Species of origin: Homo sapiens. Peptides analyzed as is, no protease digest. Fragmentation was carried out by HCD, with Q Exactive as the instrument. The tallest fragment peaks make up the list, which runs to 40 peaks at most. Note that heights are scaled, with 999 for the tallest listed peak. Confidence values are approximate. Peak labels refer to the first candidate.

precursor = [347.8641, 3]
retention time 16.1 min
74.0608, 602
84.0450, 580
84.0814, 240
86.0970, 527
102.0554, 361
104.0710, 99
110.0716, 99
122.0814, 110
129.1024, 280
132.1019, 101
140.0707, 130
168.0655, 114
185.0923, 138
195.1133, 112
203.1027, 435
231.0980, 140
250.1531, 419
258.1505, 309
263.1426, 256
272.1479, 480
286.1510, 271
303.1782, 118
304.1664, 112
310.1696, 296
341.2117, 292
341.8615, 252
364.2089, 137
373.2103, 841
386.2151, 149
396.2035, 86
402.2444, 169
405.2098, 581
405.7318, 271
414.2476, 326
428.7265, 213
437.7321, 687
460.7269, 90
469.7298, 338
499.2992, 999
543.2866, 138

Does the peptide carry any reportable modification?
No modifications to list.

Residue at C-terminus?
Leucine or isoleucine (L/I).

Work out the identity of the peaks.
132.1019: y(1) +L
402.2444: y(3) +NR
499.2992: y(4) +P
250.1531: y(4)²⁺
286.1510: b(2) +RE
414.2476: b(3) +K
543.2866: b(4) +E
272.1479: b(4)²⁺
263.1426: b(4)-H2O²⁺
341.8615: p-H2O³⁺
84.0450: immonium E-H2O
84.0814: immonium K-NH3
86.0970: immonium L/I
102.0554: immonium E

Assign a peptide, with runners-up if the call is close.
REKEPNRL [99%]

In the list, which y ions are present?
y1, y3 and y4.